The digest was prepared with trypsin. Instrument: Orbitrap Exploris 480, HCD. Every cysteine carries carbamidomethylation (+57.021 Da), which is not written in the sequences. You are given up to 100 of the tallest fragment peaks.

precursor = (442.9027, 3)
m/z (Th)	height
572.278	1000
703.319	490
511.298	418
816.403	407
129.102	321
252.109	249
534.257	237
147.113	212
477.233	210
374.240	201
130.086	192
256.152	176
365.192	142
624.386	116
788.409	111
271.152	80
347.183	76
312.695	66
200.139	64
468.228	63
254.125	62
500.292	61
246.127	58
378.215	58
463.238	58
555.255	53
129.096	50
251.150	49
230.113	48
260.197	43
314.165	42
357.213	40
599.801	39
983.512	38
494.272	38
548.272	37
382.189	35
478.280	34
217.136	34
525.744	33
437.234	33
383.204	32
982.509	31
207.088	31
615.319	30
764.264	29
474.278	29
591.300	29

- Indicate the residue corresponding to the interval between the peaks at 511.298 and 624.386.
  Observed 113.088, residue mass 113.084, matched to leucine or isoleucine (L/I).

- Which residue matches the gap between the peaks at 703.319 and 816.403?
  The residue mass of leucine or isoleucine (L/I) is 113.084, which matches the gap of 113.084.

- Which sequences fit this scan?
  NRVSDMLHNLK
Conf.: 99%
Alternative assignments: -

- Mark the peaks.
  y1-H2O 129.102, y1-NH3 130.086, y1 147.113, internal LH 251.150, internal HN 252.109, b2-NH3 254.125, y4++ 256.152, y2 260.197, b2 271.152, y5++ 312.695, y3-NH3 357.213, internal LHN 365.192, y3 374.240, y6++ 378.215, internal MLH 382.189, b8-H2O++ 468.228, b8++ 477.233, internal LHNL 478.280, y4-NH3 494.272, y4 511.298, b9-NH3++ 525.744, b9++ 534.257, b5-NH3 555.255, b5 572.278, y5 624.386, b6 703.319, a7 788.409, b7 816.403

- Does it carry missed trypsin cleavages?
  Yes, 1: after R2.

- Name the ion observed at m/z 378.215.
  m/z 378.215 corresponds to y6++, i.e. the last 6 residues (MLHNLK), charge 2+.

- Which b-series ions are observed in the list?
  b2, b5, b6, b7, b8 and b9.